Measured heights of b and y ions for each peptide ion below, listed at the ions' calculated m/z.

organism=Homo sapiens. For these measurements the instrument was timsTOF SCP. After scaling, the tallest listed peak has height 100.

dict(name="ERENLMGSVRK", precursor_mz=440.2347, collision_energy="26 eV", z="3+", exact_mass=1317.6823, mz=[286.151, 303.214, 339.192, 387.184, 402.282, 415.194, 489.314, 529.237, 546.336, 642.321, 677.376, 790.460, 1016.483], relInt=[41, 48, 87, 83, 61, 5, 53, 90, 100, 91, 54, 7, 25], ann=["b2", "y2", "y6(2+)", "b6(2+)", "y3", "b3", "y4", "b4", "y5", "b5", "y6", "y7", "b9"])

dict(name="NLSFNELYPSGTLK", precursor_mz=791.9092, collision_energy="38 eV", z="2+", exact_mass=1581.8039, mz=[228.134, 260.197, 315.166, 462.235, 505.298, 602.351, 705.320, 765.414, 818.404, 878.498, 981.468, 1007.541, 1121.584, 1268.652, 1355.684], relInt=[45, 43, 32, 41, 41, 100, 21, 36, 37, 36, 18, 20, 23, 18, 21], ann=["b2", "y2", "b3", "b4", "y5", "y6", "b6", "y7", "b7", "y8", "b8", "y9", "y10", "y11", "y12"])

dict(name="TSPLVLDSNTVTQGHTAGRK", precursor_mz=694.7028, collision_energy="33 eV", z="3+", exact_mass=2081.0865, mz=[399.224, 431.272, 498.292, 678.853, 726.401, 726.403, 736.366, 792.908, 842.442, 898.984, 947.511], relInt=[19, 43, 30, 48, 49, 46, 41, 100, 65, 60, 59], ann=["b4", "y4", "b5", "y13(2+)", "y7", "b7", "y14(2+)", "y15(2+)", "y16(2+)", "y17(2+)", "y18(2+)"])

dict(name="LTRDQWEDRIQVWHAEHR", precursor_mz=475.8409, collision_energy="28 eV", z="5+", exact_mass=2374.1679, mz=[307.666, 312.178, 325.162, 371.240, 418.202, 441.220, 467.736, 486.267, 512.258, 588.307, 600.791, 614.326, 649.316, 657.333, 666.358, 721.363, 723.871, 770.897, 788.392, 800.405, 835.396, 881.432, 929.448, 934.464, 1032.506, 1175.607], relInt=[11, 19, 17, 1, 14, 32, 12, 7, 100, 12, 13, 4, 26, 6, 15, 1, 11, 9, 10, 4, 6, 5, 8, 7, 6, 7], ann=["b5(2+)", "y2", "y5(2+)", "b3", "y6(2+)", "y3", "y7(2+)", "b4", "y4", "y9(2+)", "b9(2+)", "b5", "y5", "b10(2+)", "y10(2+)", "b11(2+)", "y11(2+)", "b12(2+)", "y12(2+)", "b6", "y6", "y13(2+)", "b7", "y7", "b16(2+)", "y9"])

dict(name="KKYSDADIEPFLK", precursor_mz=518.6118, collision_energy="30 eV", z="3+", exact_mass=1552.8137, mz=[260.197, 404.695, 407.265, 431.239, 504.318, 524.271, 525.759, 622.320, 633.361, 693.357, 713.367, 746.445, 808.384, 861.472, 921.468, 932.509, 1134.568], relInt=[56, 84, 43, 75, 100, 55, 50, 37, 34, 29, 54, 35, 47, 32, 37, 33, 26], ann=["y2", "b7(2+)", "y3", "y7(2+)", "y4", "y9(2+)", "b9(2+)", "b5", "y5", "b6", "y12(2+)", "y6", "b7", "y7", "b8", "y8", "y10"])

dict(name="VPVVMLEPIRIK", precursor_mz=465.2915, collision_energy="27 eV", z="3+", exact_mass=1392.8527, mz=[296.197, 526.306, 549.839, 599.373, 626.435, 647.899, 755.477, 868.561], relInt=[74, 100, 66, 43, 59, 71, 45, 34], ann=["b3", "b5", "y9(2+)", "y10(2+)", "y5", "y11(2+)", "y6", "y7"])

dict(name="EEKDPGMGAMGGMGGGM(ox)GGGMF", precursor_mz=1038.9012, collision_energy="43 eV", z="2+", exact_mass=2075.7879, mz=[297.127, 502.214, 599.267, 615.227, 672.248, 786.291, 787.329, 915.388, 974.353, 1046.428], relInt=[100, 100, 42, 78, 61, 76, 38, 32, 84, 83], ann=["y2", "b4", "b5", "y6", "y7", "y9", "b7", "b9", "y11", "b10"])

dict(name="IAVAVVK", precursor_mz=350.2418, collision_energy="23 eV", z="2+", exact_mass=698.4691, mz=[246.181, 345.250, 416.287, 515.355, 586.392], relInt=[64, 73, 71, 100, 52], ann=["y2", "y3", "y4", "y5", "y6"])

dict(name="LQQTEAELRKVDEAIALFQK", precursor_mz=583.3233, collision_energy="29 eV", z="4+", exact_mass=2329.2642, mz=[242.150, 370.208, 422.240, 471.256, 535.324, 606.361, 671.336, 709.412, 719.445, 765.954, 790.482, 806.420, 830.475, 913.463, 919.525, 1034.552, 1092.587], relInt=[100, 52, 74, 49, 31, 91, 51, 17, 51, 65, 60, 68, 47, 72, 25, 39, 61], ann=["b2", "b3", "y3", "b4", "y4", "y5", "b6", "y12(2+)", "y6", "y13(2+)", "y7", "b14(2+)", "y14(2+)", "b8", "y8", "y9", "b19(2+)"])

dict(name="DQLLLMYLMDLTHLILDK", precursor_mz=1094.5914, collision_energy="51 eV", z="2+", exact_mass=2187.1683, mz=[357.177, 470.261, 488.308, 583.345, 714.385, 738.451], relInt=[39, 51, 47, 100, 54, 53], ann=["b3", "b4", "y4", "b5", "b6", "y6"])

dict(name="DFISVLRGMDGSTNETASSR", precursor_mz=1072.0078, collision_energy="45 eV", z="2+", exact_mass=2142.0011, mz=[521.268, 764.353, 831.472, 1134.561, 1312.543], relInt=[100, 80, 45, 40, 70], ann=["y5", "y7", "b7", "b10", "y13"])